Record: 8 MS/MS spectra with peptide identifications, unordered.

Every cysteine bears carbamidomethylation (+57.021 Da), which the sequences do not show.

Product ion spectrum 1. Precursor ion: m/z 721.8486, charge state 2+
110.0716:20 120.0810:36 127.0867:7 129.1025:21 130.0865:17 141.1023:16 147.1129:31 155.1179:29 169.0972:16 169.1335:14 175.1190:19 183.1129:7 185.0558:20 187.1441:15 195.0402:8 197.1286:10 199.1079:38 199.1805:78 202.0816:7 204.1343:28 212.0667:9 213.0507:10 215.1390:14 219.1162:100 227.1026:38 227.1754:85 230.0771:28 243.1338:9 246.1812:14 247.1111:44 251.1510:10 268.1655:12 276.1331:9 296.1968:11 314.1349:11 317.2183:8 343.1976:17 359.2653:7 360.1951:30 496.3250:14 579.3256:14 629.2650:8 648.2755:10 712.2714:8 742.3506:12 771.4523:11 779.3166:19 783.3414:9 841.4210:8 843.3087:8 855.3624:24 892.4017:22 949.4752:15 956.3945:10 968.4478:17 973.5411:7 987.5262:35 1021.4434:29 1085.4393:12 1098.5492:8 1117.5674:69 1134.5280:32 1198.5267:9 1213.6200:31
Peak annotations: {"y1 +K": 147.1129, "y2 +V": 246.1812, "y3 +L": 359.2653, "y4 +H": 496.3250, "y6 +FQ": 771.4523, "y8 +SE": 987.5262, "y10 +PE": 1213.6200, "b2 +DN": 230.0771, "y1-H2O": 129.1025, "y1-NH3": 130.0865, "y9-H2O": 1098.5492, "b2-H2O": 212.0667, "b2-NH3": 213.0507, "a2": 202.0816, "internal PES": 314.1349, "imm. H": 110.0716, "imm. F": 120.0810}
Candidate peptides:
* DNPESEFQHLVK, probability 0.99
Cleavages seen: 7 of 11; Observed mass: 1441.683 Da

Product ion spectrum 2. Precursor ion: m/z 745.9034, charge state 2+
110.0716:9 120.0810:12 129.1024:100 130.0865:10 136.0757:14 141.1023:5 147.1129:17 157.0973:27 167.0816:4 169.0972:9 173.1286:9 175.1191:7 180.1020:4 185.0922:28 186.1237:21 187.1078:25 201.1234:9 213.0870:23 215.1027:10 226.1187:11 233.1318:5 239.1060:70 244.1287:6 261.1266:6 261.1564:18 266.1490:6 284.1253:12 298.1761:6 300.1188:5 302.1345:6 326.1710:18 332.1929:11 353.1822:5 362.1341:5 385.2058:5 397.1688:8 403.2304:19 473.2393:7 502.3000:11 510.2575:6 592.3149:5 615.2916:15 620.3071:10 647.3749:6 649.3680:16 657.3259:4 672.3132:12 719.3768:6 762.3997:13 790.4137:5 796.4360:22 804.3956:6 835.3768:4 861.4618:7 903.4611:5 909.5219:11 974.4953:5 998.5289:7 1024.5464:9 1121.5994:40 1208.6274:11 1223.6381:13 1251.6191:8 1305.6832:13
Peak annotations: {"y1 +K": 147.1129, "y2 +N": 261.1564, "y3 +A": 332.1929, "y4 +A": 403.2304, "y5 +V": 502.3000, "y6 +F": 649.3680, "y7 +F": 796.4360, "y8 +I": 909.5219, "y9 +D": 1024.5464, "y10 +P": 1121.5994, "y11 +S": 1208.6274, "y12 +P": 1305.6832, "b2 +GK": 186.1237, "y1-H2O": 129.1024, "y1-NH3": 130.0865, "y2-NH3": 244.1287, "b2-NH3": 169.0972, "b3-NH3": 266.1490, "b4-NH3": 353.1822, "internal SPD": 300.1188, "internal PDI": 326.1710, "internal PSPD": 397.1688, "internal PDIF": 473.2393, "internal PSPDI": 510.2575, "internal PDIFF": 620.3071, "internal PSPDIF": 657.3259, "internal PDIFFV": 719.3768, "imm. F": 120.0810}
Candidate peptides:
* GKPSPDIFFVAANK, probability 0.99
Cleavages seen: 12 of 13; Observed mass: 1489.792 Da

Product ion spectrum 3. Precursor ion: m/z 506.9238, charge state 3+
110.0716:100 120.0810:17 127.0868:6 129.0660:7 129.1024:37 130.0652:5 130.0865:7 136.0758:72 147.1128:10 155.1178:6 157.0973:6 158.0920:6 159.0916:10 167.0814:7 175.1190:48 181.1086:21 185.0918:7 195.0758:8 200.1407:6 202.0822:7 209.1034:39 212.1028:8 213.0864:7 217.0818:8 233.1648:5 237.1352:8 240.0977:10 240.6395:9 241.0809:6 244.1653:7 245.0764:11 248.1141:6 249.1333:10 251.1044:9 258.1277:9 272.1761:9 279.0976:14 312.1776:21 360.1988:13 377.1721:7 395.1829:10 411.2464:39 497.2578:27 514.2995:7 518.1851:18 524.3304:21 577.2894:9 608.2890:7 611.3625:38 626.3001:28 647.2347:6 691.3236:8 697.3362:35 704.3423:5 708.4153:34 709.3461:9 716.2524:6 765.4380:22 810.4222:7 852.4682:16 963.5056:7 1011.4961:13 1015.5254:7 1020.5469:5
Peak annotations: {"y1 +R": 175.1190, "y3 +NA": 360.1988, "y4 +H": 497.2578, "y4²⁺": 249.1333, "y5 +E": 626.3001, "y6 +A": 697.3362, "y7 +L": 810.4222, "y9 +SN": 1011.4961, "b2 +HA": 209.1034, "b3 +W": 395.1829, "b6 +LSN": 709.3461, "y1-NH3": 158.0920, "y5-H2O": 608.2890, "b3-H2O": 377.1721, "b5-H2O": 577.2894, "a2": 181.1086, "internal SN": 202.0822, "imm. H": 110.0716, "imm. W": 159.0916}
Candidate peptides:
* HAWLSNLAEHNAR, probability 0.99
Cleavages seen: 9 of 12; Observed mass: 1517.750 Da

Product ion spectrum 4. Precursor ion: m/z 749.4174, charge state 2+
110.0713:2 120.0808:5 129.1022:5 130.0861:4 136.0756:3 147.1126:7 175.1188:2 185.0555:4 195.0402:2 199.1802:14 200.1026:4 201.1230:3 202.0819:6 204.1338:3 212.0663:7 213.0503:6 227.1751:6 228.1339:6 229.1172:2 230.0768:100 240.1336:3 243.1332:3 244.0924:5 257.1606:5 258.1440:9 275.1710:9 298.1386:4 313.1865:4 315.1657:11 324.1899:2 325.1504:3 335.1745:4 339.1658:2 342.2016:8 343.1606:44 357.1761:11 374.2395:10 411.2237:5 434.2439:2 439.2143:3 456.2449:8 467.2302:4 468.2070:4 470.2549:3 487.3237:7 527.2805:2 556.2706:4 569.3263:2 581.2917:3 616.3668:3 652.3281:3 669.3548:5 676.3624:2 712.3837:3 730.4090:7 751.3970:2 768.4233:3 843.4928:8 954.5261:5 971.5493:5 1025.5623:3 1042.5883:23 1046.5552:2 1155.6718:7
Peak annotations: {"y1 +K": 147.1126, "y2 +Q": 275.1710, "y3 +V": 374.2395, "y4 +L": 487.3237, "y5 +E": 616.3668, "y6 +N": 730.4090, "y7 +L": 843.4928, "y8 +Q": 971.5493, "y9 +A": 1042.5883, "y10 +I": 1155.6718, "b2 +DN": 230.0768, "b3 +L": 343.1606, "b4 +I": 456.2449, "b5 +A": 527.2805, "b7 +QL": 768.4233, "y1-H2O": 129.1022, "y1-NH3": 130.0861, "y2-H2O": 257.1606, "y2-NH3": 258.1440, "y8-NH3": 954.5261, "y9-NH3": 1025.5623, "b2-H2O": 212.0663, "b2-NH3": 213.0503, "b3-H2O": 325.1504, "b4-NH3": 439.2143, "b7-NH3": 751.3970, "a2": 202.0819, "a3": 315.1657, "internal LI-CO": 199.1802, "internal AQ": 200.1026, "internal LI": 227.1751, "internal NL": 228.1339, "internal EL": 243.1332, "internal NE": 244.0924, "internal IAQ": 313.1865, "internal ELV-H2O": 324.1899, "internal LNE-H2O": 339.1658, "internal ELV": 342.2016, "internal LNE": 357.1761}
Candidate peptides:
* DNLIAQLNELVQK, probability 0.99
Cleavages seen: 11 of 12; Observed mass: 1496.820 Da

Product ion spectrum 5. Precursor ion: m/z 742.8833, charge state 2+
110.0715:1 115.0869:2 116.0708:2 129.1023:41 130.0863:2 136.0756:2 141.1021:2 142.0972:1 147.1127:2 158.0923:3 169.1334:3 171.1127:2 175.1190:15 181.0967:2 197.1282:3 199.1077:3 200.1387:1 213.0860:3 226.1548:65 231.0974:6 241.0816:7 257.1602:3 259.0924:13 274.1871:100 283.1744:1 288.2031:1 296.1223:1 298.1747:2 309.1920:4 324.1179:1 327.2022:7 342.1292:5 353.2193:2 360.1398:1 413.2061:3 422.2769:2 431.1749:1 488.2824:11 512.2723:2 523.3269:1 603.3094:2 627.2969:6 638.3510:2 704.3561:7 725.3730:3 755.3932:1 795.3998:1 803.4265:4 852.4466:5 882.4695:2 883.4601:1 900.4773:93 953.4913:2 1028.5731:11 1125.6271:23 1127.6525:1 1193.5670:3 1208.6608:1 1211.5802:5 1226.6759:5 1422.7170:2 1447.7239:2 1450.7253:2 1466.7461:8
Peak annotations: {"y1 +R": 175.1190, "y2 +V": 274.1871, "y4 +VD": 488.2824, "y5 +D": 603.3094, "y6 +T": 704.3561, "y7 +V": 803.4265, "y8 +P": 900.4773, "y9 +K": 1028.5731, "y10 +P": 1125.6271, "y11 +T": 1226.6759, "b2 +EE": 259.0924, "b3 +T": 360.1398, "b11": 1211.5802, "y1-NH3": 158.0923, "y2-NH3": 257.1602, "y8-NH3": 883.4601, "y11-H2O": 1208.6608, "b2-H2O": 241.0816, "b3-H2O": 342.1292, "b11-H2O": 1193.5670, "a2": 231.0974, "internal PV-CO": 169.1334, "internal TP-CO": 171.1127, "internal TP-H2O": 181.0967, "internal PV": 197.1282, "internal TP": 199.1077, "internal PK": 226.1548, "internal PVT": 298.1747, "internal TPK-H2O": 309.1920, "internal TPK": 327.2022, "internal PVTD": 413.2061, "internal PKPV": 422.2769, "internal TDVD": 431.1749, "internal PVTDV": 512.2723, "internal PKPVT": 523.3269, "internal PVTDVD": 627.2969, "internal PKPVTD": 638.3510}
Candidate peptides:
* EETPKPVTDVDVR, probability 0.99
Cleavages seen: 10 of 12; Observed mass: 1483.752 Da

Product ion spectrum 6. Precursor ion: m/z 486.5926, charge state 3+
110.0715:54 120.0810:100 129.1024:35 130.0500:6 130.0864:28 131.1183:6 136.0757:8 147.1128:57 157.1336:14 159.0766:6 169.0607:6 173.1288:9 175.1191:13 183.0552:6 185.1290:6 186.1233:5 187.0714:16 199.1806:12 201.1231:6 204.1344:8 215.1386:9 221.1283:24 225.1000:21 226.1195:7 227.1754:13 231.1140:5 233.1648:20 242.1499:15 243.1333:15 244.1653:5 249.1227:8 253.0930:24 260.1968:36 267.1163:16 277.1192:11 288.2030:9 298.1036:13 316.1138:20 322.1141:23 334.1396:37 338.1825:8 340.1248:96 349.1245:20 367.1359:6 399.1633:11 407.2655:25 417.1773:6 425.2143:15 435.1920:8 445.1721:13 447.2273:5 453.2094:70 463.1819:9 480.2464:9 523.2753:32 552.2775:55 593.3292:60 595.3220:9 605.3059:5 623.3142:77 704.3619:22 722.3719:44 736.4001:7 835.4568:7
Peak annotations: {"y1 +K": 147.1128, "y2 +I": 260.1968, "y3 +F": 407.2655, "y3²⁺": 204.1344, "y5 +GE": 593.3292, "y6 +E": 722.3719, "y7 +L": 835.4568, "b3 +DSH": 340.1248, "b4 +I": 453.2094, "b5 +V": 552.2775, "b6 +A": 623.3142, "b7 +L": 736.4001, "y1-H2O": 129.1024, "y1-NH3": 130.0864, "y6-H2O": 704.3619, "b3-H2O": 322.1141, "b6-H2O": 605.3059, "a4": 425.2143, "a6": 595.3220, "internal AL-CO": 157.1336, "internal EG-CO": 159.0766, "internal EG-H2O": 169.0607, "internal AL": 185.1290, "internal EG": 187.0714, "internal LE-CO": 215.1386, "internal SH": 225.1000, "internal LE": 243.1333, "internal EF-CO": 249.1227, "internal EF": 277.1192, "internal EGE-H2O": 298.1036, "internal EGE": 316.1138, "internal GEF": 334.1396, "internal SHI": 338.1825, "internal GEFI": 447.2273, "internal EGEF": 463.1819, "imm. H": 110.0715, "imm. F": 120.0810}
Candidate peptides:
* DSHIVALEGEFIK, probability 0.99
Cleavages seen: 9 of 12; Observed mass: 1456.756 Da

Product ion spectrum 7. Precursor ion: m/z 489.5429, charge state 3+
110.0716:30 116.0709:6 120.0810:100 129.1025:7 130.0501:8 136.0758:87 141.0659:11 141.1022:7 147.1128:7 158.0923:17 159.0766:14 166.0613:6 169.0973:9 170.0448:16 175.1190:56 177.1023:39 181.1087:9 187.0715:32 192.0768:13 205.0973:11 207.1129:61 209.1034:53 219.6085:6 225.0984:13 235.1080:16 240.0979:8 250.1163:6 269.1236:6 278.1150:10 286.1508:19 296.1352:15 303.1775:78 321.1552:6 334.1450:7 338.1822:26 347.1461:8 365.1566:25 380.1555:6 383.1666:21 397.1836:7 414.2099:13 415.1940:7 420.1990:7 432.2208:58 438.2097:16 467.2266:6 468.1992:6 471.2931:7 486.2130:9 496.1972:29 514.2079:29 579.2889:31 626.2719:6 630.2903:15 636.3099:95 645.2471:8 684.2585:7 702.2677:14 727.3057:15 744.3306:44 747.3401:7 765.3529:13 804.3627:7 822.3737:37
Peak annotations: {"y1 +R": 175.1190, "y2 +Q": 303.1775, "y3 +E": 432.2208, "y4 +F": 579.2889, "y5 +G": 636.3099, "y6 +E": 765.3529, "y7 +G": 822.3737, "b2 +AH": 209.1034, "b3 +S": 296.1352, "b4 +S": 383.1666, "b5 +M": 514.2079, "b6 +M": 645.2471, "b7 +G": 702.2677, "y1-NH3": 158.0923, "y2-NH3": 286.1508, "y3-H2O": 414.2099, "y3-NH3": 415.1940, "y6-H2O": 747.3401, "y7-H2O": 804.3627, "b4-H2O": 365.1566, "b5-H2O": 496.1972, "b7-H2O": 684.2585, "a2": 181.1087, "a5": 486.2130, "internal GE-CO": 159.0766, "internal GF-CO": 177.1023, "internal GE": 187.0715, "internal GF": 205.0973, "internal HS": 225.0984, "imm. H": 110.0716, "imm. F": 120.0810}
Candidate peptides:
* AHSSMMGEGFEQR, probability 0.99
Cleavages seen: 11 of 12; Observed mass: 1465.607 Da

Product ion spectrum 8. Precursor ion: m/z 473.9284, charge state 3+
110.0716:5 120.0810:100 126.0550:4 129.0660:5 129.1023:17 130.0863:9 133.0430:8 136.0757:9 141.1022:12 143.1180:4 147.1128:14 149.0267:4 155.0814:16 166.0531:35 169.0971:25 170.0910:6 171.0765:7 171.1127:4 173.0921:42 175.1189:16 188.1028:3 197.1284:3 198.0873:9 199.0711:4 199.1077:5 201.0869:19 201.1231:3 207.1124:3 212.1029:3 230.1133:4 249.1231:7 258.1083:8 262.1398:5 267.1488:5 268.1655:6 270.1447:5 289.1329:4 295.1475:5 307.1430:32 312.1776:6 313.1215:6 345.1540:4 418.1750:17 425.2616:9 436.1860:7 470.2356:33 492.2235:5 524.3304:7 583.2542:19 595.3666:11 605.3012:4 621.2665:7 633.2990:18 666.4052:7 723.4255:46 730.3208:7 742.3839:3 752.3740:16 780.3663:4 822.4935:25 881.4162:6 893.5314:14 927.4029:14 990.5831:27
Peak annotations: {"y1 +R": 175.1189, "y2 +H": 312.1776, "y3 +L": 425.2616, "y4 +V": 524.3304, "y5 +A": 595.3666, "y6 +A": 666.4052, "y7 +G": 723.4255, "y8 +V": 822.4935, "y9 +A": 893.5314, "y10 +P": 990.5831, "b2 +AE": 201.0869, "b3 +G": 258.1083, "y2-NH3": 295.1475, "a2": 173.0921, "a3": 230.1133, "internal PAV": 268.1655, "internal ATP": 270.1447, "imm. H": 110.0716}
Candidate peptides:
* AEGATPAVGAAVLHR, probability 0.99
Cleavages seen: 12 of 14; Observed mass: 1418.763 Da

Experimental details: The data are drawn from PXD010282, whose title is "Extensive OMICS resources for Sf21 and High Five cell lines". Organisms in this study: Spodoptera frugiperda and Trichoplusia ni. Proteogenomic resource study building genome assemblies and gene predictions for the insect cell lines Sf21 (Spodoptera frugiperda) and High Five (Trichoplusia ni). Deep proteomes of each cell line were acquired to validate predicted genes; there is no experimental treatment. The digest was prepared with trypsin. Fragments with a clear isotope pattern were recalculated as singly charged ions.